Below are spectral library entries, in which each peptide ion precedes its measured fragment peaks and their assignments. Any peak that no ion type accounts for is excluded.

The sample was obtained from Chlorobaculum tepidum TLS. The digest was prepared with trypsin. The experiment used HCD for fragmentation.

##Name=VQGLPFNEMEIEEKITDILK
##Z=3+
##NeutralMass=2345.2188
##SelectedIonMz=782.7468
186.087 19 = internal-QG
200.139 7 = a2
211.108 22 = b2-NH3
215.139 7 = internal-IT
217.133 27 = internal-PF-CO
228.134 57 = b2
243.133 5 = internal-EI
244.092 10 = internal-NE
245.128 17 = internal-PF
260.197 16 = y2
262.118 6 = internal-FN
268.129 9 = b3-NH3
285.156 100 = b3
299.171 8 = internal-QGL
330.166 7 = internal-ITD
359.172 20 = internal-PFN
373.281 11 = y3
391.160 7 = internal-FNE
443.250 5 = internal-ITDI
488.214 28 = internal-PFNE
488.306 5 = y4
504.176 6 = internal-NEME
589.356 14 = y5
684.427 5 = y6-H2O
702.437 10 = y6
748.295 21 = internal-PFNEME
830.536 7 = y7
959.577 8 = y8
966.490 7 = y16-NH3++
975.000 22 = y16++
975.501 38 = y16++ isotope
1060.058 6 = y18++
1088.619 26 = y9
1201.696 11 = y10
1330.749 13 = y11
1461.779 12 = y12
1462.786 13 = y12 isotope
Certainty: very strong, 99%